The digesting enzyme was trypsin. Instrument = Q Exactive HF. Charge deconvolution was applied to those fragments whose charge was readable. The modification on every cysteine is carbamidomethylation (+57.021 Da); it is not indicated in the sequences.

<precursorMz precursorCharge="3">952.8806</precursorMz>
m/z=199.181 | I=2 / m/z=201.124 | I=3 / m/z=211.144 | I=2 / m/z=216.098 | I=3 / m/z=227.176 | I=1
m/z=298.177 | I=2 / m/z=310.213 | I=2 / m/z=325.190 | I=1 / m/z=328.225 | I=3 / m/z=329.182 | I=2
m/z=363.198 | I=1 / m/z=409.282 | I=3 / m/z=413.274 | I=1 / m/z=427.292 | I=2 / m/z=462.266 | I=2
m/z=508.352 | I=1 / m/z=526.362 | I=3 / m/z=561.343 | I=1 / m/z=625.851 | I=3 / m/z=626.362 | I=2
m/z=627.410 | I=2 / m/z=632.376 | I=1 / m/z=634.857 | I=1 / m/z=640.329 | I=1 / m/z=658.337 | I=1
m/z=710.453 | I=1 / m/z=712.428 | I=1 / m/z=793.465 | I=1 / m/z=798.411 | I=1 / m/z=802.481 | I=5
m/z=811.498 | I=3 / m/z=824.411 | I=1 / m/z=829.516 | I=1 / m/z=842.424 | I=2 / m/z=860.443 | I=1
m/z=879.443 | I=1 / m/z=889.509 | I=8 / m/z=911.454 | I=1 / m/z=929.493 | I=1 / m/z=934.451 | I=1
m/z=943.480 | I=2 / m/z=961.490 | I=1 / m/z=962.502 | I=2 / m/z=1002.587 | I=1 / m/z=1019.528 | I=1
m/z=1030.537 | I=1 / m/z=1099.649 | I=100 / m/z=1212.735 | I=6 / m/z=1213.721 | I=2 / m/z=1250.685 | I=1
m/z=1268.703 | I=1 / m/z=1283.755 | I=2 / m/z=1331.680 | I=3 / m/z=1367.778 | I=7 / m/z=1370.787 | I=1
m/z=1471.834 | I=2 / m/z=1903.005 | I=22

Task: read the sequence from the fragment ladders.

The 3+ precursor ion, m/z 952.8806, has neutral mass 2855.620 Da.

y ladder (C-terminus first), start = water + proton (19.018):
y ion 363.198: +344.180 = residues not identified by this step
y ion 462.266: +99.068 = V
y ion 561.343: +99.077 = V
y ion 632.376: +71.033 = A
y ion 802.481: +170.105 = maybe A + V, or G + L/I; order not shown
y ion 889.509: +87.028 = S
y ion 1002.587: +113.078 = L/I
y ion 1099.649: +97.062 = P
y ion 1212.735: +113.086 = L/I
y ion 1283.755: +71.020 = A
y ion 1370.787: +87.032 = S
y ion 1471.834: +101.047 = T
The last y ion falls 1384.79 short of MH+, which corresponds to residues not identified by this step

The b series goes from the N-terminus, and its starting value is a proton (1.007):
b2 227.176: +226.169 = a gap consistent with L/I + L/I
b3 328.225: +101.049 = T
b4 427.292: +99.067 = V
b5 526.362: +99.070 = V
b6 627.410: +101.048 = T
b8 829.516: +202.106 = a gap consistent with T + T

Joining the ladders at b 829.516 and y 1471.834: 556.28 = residues not identified by this step

The steps fix {226.169}TVVT{202.106}{556.28}TSALPLS{170.105}AVV{344.180}, where a mass stands for residues that they leave open. Leu and Ile weigh the same, so both are written L.

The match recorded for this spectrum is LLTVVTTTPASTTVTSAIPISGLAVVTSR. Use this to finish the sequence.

LL weighs 226.168, for the gap of 226.169.
TT weighs 202.095, for the gap of 202.106.
PASTTV weighs 556.286, for the gap of 556.28.
GL weighs 170.106, for the gap of 170.105.
TSR weighs 344.181, for the gap of 344.180.
Whole peptide: calculated 2855.622 Da, measured 2855.620.

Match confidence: confident
Peak annotations: [(363.198, "y3"), (462.266, "y4"), (561.343, "y5"), (632.376, "y6"), (802.481, "y8"), (889.509, "y9"), (1002.587, "y10"), (1099.649, "y11"), (1212.735, "y12"), (1283.755, "y13"), (1370.787, "y14"), (1471.834, "y15"), (227.176, "b2"), (328.225, "b3"), (427.292, "b4"), (526.362, "b5"), (627.410, "b6"), (829.516, "b8"), (310.213, "b3-H2O"), (409.282, "b4-H2O"), (508.352, "b5-H2O"), (710.453, "b7-H2O"), (811.498, "b8-H2O"), (1268.703, "b13-H2O"), (1367.778, "b14-H2O"), (199.181, "a2"), (201.124, "internal-TV"), (211.144, "internal-IP"), (298.177, "internal-PIS"), (329.182, "internal-SGLA"), (413.274, "internal-LTVV")]